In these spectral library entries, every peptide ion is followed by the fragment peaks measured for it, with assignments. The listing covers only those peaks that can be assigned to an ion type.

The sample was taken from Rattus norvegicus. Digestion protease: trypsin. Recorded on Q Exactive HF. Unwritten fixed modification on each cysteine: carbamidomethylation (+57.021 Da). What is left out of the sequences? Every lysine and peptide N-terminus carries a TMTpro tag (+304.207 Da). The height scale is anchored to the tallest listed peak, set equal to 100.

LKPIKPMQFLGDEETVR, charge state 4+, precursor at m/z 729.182
175.119: 6.0% (y1),
305.214: 22.6% (whole tag),
390.304: 33.3% (a1),
418.299: 100.0% (b1),
522.357: 21.9% (b4-17^2+),
633.320: 11.3% (y5),
805.369: 10.2% (y7),
850.600: 9.1% (b2),
918.452: 6.1% (y8),
1060.735: 3.9% (b4),
1065.521: 7.3% (y9),
1193.580: 5.1% (y10),
1421.673: 29.2% (y12),
1457.354: 24.5% (prec^2+),
1493.040: 9.3% (b5),
2064.112: 13.5% (y15)
Estimated confidence: 99%

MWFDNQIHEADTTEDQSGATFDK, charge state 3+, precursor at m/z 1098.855
110.071: 54.7% (imm H),
267.108: 11.2% (internal HE),
305.214: 12.6% (whole tag),
408.260: 5.7% (a1),
436.254: 30.8% (b1),
451.319: 49.9% (y1),
453.172: 9.6% (internal HEAD),
566.346: 25.0% (y2),
622.333: 26.2% (b2),
713.415: 31.4% (y3),
741.407: 5.6% (a3),
769.401: 24.2% (b3),
814.462: 40.3% (y4),
884.429: 51.6% (b4),
885.500: 13.5% (y5),
942.521: 34.9% (y6),
998.471: 35.4% (b5),
1011.962: 5.8% (b14^2+),
1029.553: 36.3% (y7),
1126.530: 100.0% (b6),
1140.588: 14.5% (y8-17),
1157.612: 19.8% (y8),
1211.619: 9.6% (a7),
1222.593: 5.9% (b7-17),
1239.615: 76.0% (b7),
1272.641: 16.6% (y9),
1348.678: 9.2% (a8),
1376.673: 51.8% (b8),
1401.683: 9.8% (y10),
1477.720: 10.5% (a9),
1502.729: 8.6% (y11),
1505.715: 65.2% (b9),
1576.752: 25.4% (b10),
1603.778: 9.0% (y12),
1674.759: 5.9% (b11-17),
1691.779: 50.1% (b11),
1718.804: 5.6% (y13),
1774.815: 13.8% (b12-18),
1789.840: 7.4% (y14),
1792.827: 9.5% (b12),
1875.864: 8.6% (b13-18),
2004.905: 8.0% (b14-18),
2037.927: 6.8% (y16-18),
2055.941: 17.1% (y16),
2119.931: 9.4% (b15-18),
2137.945: 35.2% (b15),
2266.004: 13.1% (b16),
2335.019: 5.8% (b17-18),
2392.047: 5.9% (b18-18),
2410.061: 6.2% (b18),
3294.553: 25.9% (prec)
Estimated confidence: 99%